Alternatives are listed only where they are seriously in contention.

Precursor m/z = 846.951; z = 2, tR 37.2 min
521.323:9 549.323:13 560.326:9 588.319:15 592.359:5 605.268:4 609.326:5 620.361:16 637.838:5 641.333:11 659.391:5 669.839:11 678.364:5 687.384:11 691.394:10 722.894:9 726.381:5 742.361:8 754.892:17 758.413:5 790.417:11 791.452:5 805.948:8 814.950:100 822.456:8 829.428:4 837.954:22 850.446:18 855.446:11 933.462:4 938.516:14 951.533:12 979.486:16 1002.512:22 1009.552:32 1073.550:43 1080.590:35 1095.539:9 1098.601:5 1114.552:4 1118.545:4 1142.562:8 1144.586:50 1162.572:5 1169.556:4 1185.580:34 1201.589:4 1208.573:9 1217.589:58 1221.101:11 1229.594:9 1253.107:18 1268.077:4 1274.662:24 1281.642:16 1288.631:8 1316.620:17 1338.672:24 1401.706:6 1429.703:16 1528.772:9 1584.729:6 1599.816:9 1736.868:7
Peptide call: LAGLGHAAFLFM(ox)TTAR (confident)
Modified residues: oxidation on M12; Chemical formula: C77H121N21O20S; Bonds covered: 11 of 15; Order taken from the database: M12-R16
Annotated peaks:
521.323 9 a6
549.323 13 b6
560.326 9 ?
588.319 15 ?
592.359 5 a7
605.268 4 ?
609.326 5 y11-CH4SO(2+)
620.361 16 b7
637.838 5 y12-CH4SO(2+)
641.333 11 y11(2+)
659.391 5 ?
669.839 11 y12(2+)
678.364 5 y6-CH4SO
687.384 11 ?
691.394 10 b8
722.894 9 y14-CH4SO(2+)
726.381 5 y13(2+)
742.361 8 y6
754.892 17 y14(2+)
758.413 5 y15-CH4SO(2+)
790.417 11 y15(2+)
791.452 5 y7-CH4SO
805.948 8 ?
814.950 100 parent-CH4SO(2+)
822.456 8 ?
829.428 4 ?
837.954 22 parent-H2O(2+)
850.446 18 ?
855.446 11 y7
933.462 4 ?
938.516 14 y8-CH4SO
951.533 12 b10
979.486 16 ?
1002.512 22 y8
1009.552 32 y9-CH4SO
1073.550 43 y9
1080.590 35 b11-H2O
1095.539 9 ?
1098.601 5 b11
1114.552 4 ?
1118.545 4 ?
1142.562 8 ?
1144.586 50 y10
1162.572 5 ?
1169.556 4 ?
1185.580 34 ?
1201.589 4 ?
1208.573 9 ?
1217.589 58 ?
1221.101 11 ?
1229.594 9 ?
1253.107 18 ?
1268.077 4 ?
1274.662 24 ?
1281.642 16 y11
1288.631 8 ?
1316.620 17 ?
1338.672 24 y12
1401.706 6 ?
1429.703 16 ?
1528.772 9 ?
1584.729 6 ?
1599.816 9 ?
1736.868 7 ?

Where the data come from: The sample analysed here came from Arabidopsis thaliana. Recorded for this sample: strain: Col-0; time: 2.5 weeks growth; medium: soil, 16 hour photoperiod. enzyme=trypsin. The data come from Q Exactive.